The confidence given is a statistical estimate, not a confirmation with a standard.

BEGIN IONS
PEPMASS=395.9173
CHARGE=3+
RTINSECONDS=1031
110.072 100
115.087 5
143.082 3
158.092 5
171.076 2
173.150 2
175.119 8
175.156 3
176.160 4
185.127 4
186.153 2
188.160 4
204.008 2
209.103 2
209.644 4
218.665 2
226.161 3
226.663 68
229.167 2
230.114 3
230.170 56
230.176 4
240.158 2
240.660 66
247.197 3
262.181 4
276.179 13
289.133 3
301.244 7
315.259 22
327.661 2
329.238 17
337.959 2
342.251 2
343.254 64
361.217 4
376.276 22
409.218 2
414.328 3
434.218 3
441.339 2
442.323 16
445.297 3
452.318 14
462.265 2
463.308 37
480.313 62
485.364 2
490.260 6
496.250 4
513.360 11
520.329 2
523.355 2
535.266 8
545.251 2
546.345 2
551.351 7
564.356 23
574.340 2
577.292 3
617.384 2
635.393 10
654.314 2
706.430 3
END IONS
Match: [+229.1629]-LHAATSK[+229.1629] - very strong, 99%
Formula: C47[13C]8H94N12[15N]2O14
Theoretical neutral mass: 1184.7283 Da
Error: +1.5 ppm
Share of listed intensity explained: 69%
Protein: V-type proton ATPase subunit C 1 (ATP6V1C1, P21283)
Organism: Homo sapiens
Precursor neutral mass: 1184.730 Da
Residues the ladder does not order: none
Peaks accounted for:
110.072 → imm H
115.087 → internal-AA-CO
143.082 → internal-AA
209.103 → internal-HA
230.170 → intact tag
240.660 → b2^2
276.179 → b3^2
315.259 → a1
343.254 → b1
376.276 → y1
445.297 → y2-H2O
452.318 → a2
463.308 → y2
480.313 → b2
523.355 → a3
546.345 → y3-H2O
551.351 → b3
564.356 → y3
617.384 → y4-H2O
635.393 → y4
706.430 → y5

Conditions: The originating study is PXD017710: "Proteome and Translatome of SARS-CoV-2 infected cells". The origin of the sample is Homo sapiens. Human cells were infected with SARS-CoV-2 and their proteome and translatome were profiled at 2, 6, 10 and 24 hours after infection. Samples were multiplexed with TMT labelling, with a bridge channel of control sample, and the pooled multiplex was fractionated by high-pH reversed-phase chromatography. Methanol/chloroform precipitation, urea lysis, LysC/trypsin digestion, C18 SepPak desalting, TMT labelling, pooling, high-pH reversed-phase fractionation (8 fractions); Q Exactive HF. Protease for the digest: trypsin. The spectra come from Q Exactive HF, and fragmentation was by HCD.